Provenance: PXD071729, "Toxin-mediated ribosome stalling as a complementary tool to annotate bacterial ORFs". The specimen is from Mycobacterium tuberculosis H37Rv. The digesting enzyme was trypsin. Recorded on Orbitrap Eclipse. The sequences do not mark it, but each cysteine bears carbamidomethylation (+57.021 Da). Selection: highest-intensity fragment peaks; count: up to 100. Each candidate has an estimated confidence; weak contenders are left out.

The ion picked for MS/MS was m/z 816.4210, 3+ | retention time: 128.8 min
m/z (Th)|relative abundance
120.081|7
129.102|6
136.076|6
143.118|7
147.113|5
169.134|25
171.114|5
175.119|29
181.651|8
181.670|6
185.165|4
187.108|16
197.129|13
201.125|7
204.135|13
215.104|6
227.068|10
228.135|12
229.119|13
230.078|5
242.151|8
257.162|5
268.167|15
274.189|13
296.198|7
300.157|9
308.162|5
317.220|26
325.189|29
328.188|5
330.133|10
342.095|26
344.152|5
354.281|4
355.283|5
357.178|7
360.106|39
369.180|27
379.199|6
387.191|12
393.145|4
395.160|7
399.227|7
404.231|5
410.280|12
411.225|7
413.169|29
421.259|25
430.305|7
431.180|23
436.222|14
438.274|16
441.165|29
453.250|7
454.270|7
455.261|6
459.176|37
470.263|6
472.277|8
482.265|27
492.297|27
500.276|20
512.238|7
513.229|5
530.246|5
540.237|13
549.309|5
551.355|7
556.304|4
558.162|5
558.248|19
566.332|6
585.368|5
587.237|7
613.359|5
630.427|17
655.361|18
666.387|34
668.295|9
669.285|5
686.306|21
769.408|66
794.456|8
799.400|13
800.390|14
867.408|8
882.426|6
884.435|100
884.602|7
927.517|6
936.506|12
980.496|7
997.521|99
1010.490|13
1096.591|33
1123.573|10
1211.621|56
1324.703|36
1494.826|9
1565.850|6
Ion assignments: 175.119 = y1 +R, 274.189 = y2 +V, 421.259 = y3 +F, 492.297 = y4 +A, 655.361 = y5 +Y, 328.188 = y5++, 769.408 = y6 +N, 884.435 = y7 +D, 997.521 = y8 +L, 1096.591 = y9 +V, 1211.621 = y10 +D, 1324.703 = y11 +L, 1494.826 = y13 +GI, 1565.850 = y14 +A, 360.106 = b3 +EDD, 459.176 = b4 +V, 558.248 = b5 +V, 686.306 = b6 +Q, 882.426 = b8 +PV, 1010.490 = b10 +AG, 1123.573 = b11 +I, 257.162 = y2-NH3, 404.231 = y3-NH3, 867.408 = y7-NH3, 980.496 = y8-NH3, 936.506 = y17-H2O++, 227.068 = b2-H2O, 342.095 = b3-H2O, 441.165 = b4-H2O, 540.237 = b5-H2O, 668.295 = b6-H2O, 669.285 = b6-NH3, 431.180 = a4, 143.118 = internal VA-CO, 169.134 = internal PV-CO, 171.114 = internal VA, 187.108 = internal DV-CO, 197.129 = internal PV, 201.125 = internal LD-CO, 215.104 = internal DV, 228.135 = internal VQ, 229.119 = internal LD, 230.078 = internal DN, 242.151 = internal AGI, 268.167 = internal PVA, 325.189 = internal VQP, 330.133 = internal DDV, 393.145 = internal DNY, 399.227 = internal GILD, 438.274 = internal PVAGI, 120.081 = immonium F, 136.076 = immonium Y
Putative peptide: EDDVVQPVAGILDVLDNYAFVR
Confidence: 0.99
Modifications: none; Calculated monoisotopic mass: 2446.2380 Da; Mass error: +1.3 ppm; Explained intensity: 69%; Bond coverage: 18 of 21; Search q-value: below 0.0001; Protein: Transcription termination factor Rho (rho, P9WHF3); Protein's organism: Mycobacterium tuberculosis; Residues whose order the peaks leave open: E1-D3, P7-V8